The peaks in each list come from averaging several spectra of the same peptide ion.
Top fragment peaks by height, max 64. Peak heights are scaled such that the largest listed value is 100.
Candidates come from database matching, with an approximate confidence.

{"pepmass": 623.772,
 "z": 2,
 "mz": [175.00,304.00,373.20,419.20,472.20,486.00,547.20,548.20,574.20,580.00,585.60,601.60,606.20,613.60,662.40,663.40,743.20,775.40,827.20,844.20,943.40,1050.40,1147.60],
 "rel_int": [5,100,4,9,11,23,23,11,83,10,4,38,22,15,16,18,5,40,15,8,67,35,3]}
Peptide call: VPDC[Carbamidomethyl]LDGADER [99%]
Calculated monoisotopic mass: 1245.5296 Da
Peaks accounted for: 175.00 -> y_1 | 304.00 -> y_2 | 419.20 -> y_3 | 472.20 -> b_4 | 547.20 -> y_5 | 548.20 -> y_5 isotope | 574.20 -> y_10^2+ | 662.40 -> y_6 | 775.40 -> y_7 | 943.40 -> b_9 | 1050.40 -> y_9 | 1147.60 -> y_10

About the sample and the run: The specimen is from Danio rerio. The technique used to fragment the peptides was CID. Expect fragment mass errors of up to 0.5 m/z.